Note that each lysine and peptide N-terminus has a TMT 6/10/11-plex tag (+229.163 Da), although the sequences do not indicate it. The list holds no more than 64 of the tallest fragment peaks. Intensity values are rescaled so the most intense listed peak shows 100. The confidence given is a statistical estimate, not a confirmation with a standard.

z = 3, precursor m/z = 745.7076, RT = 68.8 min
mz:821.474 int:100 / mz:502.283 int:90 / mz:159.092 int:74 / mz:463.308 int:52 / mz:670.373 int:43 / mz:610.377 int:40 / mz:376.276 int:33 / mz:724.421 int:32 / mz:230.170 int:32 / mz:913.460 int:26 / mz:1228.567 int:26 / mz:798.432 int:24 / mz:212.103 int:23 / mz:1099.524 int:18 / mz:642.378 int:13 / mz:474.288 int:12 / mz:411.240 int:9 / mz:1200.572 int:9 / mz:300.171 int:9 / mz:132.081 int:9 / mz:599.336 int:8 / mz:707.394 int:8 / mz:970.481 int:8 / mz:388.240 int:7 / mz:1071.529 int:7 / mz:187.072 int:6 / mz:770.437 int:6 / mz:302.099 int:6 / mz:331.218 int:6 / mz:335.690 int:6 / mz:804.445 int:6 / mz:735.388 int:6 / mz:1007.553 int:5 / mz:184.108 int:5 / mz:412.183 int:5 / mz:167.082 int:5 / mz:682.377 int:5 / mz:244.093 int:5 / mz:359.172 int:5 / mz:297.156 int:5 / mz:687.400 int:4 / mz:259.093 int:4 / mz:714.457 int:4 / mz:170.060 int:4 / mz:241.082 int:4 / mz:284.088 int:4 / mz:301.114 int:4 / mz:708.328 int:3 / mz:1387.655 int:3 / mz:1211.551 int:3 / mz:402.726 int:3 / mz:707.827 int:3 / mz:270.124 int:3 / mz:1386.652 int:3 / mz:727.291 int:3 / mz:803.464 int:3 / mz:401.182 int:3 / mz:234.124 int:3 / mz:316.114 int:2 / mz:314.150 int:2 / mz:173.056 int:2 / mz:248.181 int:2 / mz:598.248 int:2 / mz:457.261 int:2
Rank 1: TGNPAQDGEEWPNFSK - 0.99
Formula: C93[13C]8H149N23[15N]2O32
Monoisotopic mass: 2234.1010 Da
Precursor mass error: +0.0 ppm
Intensity explained: 91%
Bonds covered: 15 of 15
Protein match: Acetylcholinesterase (Ace, P07140)
Position in protein: 557-572
Protein's organism: Drosophila melanogaster
Neutral mass: 2234.101 Da
Order not fixed by the main ion series: none
Annotation: 159.09 is Imm-W; 173.06 is internal-DG; 184.11 is internal-NP-CO; 187.07 is internal-GE; 212.10 is internal-NP; 230.17 is tag ion; 241.08 is internal-EE-H2O; 244.09 is internal-QD; 259.09 is internal-EE; 284.09 is internal-DGE-H2O; 297.16 is internal-PAQ; 301.11 is internal-QDG; 302.10 is internal-DGE; 316.11 is internal-GEE; 331.22 is b1; 359.17 is internal-PNF; 376.28 is y1; 388.24 is b2; 402.73 is y5-NH3^2+; 411.24 is y5^2+; 412.18 is internal-PAQD; 463.31 is y2; 474.29 is a3; 502.28 is b3; 598.25 is internal-PAQDGE; 599.34 is b4; 610.38 is y3; 642.38 is a5; 670.37 is b5; 707.39 is y4-NH3; 724.42 is y4; 770.44 is a6; 798.43 is b6; 803.46 is y5-H2O; 804.45 is y5-NH3; 821.47 is y5; 913.46 is b7; 970.48 is b8; 1007.55 is y6; 1071.53 is a9; 1099.52 is b9; 1200.57 is a10; 1211.55 is b10-NH3; 1228.57 is b10

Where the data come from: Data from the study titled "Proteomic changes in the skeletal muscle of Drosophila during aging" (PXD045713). Species of origin: Drosophila melanogaster. Experimental condition: run type: fraction series; strain: w1118; material: thorax (skeletal muscle), male; mixed conditions: age 1 week and 8 weeks; fraction: 13. Digestion: trypsin. Mass spectrometer: Orbitrap Fusion. Fragmentation method: HCD.